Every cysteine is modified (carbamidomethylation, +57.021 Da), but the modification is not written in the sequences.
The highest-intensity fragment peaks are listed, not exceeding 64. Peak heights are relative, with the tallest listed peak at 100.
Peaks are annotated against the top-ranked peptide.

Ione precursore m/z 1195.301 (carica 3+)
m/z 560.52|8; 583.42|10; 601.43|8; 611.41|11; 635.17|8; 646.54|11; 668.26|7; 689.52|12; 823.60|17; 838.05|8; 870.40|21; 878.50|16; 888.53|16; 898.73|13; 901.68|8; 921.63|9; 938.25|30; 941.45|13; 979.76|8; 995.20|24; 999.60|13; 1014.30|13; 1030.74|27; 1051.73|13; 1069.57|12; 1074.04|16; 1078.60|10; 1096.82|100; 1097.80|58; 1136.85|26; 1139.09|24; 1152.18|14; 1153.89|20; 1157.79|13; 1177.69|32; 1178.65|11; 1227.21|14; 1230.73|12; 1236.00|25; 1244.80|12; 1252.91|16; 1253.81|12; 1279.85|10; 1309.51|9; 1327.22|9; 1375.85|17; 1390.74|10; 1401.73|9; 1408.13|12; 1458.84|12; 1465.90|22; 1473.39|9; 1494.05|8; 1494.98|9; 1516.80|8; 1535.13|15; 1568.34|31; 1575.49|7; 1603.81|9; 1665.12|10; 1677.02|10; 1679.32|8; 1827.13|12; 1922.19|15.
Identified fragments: [(898.73, "y_8"), (999.60, "y_9"), (1096.82, "y_10"), (1252.91, "y_12"), (1494.05, "y_27 2+"), (1679.32, "y_31 2+"), (1051.73, "b_19 2+"), (1244.80, "b_23 2+"), (1677.02, "b_31 2+"), (1177.69, "y_11-H2O"), (1157.79, "b_21-H2O 2+ or y_32 3+"), (1465.90, "y_14-NH3 or b_27-H2O 2+"), (1097.80, "y_10 M+1"), (1178.65, "y_11-H2O M+1"), (1253.81, "y_12 M+1")]
Best hit: LNVTAVYTIEQVKEITEAVTEGVPTYVSVFAGR (confidence 0.90)
Formula: C162H259N39O52; Calculated mass: 3582.8821 Da; Matched intensity: 34%; Cleavages seen: 8 of 32; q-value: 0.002; Protein match: Transaldolase (NWMN_1672, A0A0H3K955); Neutral mass: 3582.881 Da

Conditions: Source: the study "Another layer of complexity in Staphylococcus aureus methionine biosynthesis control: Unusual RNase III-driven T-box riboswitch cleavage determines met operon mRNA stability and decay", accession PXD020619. The specimen is from Staphylococcus aureus subsp. aureus str. Newman. Recorded for this sample: strain: Newman; material: cells; medium: chemically defined medium without methionine; treatment: methionine addition after methionine deprivation; dose: 10 mM methionine. The proteins underwent trypsin digestion. Fragments were measured at unit resolution, so match them within 0.5 m/z.